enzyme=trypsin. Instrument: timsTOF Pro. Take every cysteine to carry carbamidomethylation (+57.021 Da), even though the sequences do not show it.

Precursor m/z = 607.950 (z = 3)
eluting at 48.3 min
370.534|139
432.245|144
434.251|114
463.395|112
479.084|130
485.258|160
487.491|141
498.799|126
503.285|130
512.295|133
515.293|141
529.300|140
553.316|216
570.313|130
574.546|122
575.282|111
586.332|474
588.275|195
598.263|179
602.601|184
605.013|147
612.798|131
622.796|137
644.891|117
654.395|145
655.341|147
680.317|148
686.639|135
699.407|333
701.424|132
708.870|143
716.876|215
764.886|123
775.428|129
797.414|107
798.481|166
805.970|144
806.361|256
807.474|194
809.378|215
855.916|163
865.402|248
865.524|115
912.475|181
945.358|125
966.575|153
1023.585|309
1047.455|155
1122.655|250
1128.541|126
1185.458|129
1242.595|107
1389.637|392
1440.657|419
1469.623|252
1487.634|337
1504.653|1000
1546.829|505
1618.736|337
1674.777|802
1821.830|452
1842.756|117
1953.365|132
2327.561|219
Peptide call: FGIDM[Oxidation]NTDHTLEEVGK (confident, 99%)
Mods: oxidation on M5; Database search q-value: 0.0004; Order taken from the database: T7-D8, T10-E12, E13-V14, G15-K16
Fragment assignments: {"y13": 1504.653, "y15": 1674.777, "p": 1821.830, "y13-CH4SO": 1440.657, "y12": 1389.637, "y13-NH3": 1487.634, "b14": 1618.736, "y14++": 809.378, "y8": 912.475, "y4": 432.245, "y11-H2O++": 612.798, "y7": 775.428, "y10": 1128.541, "y11": 1242.595}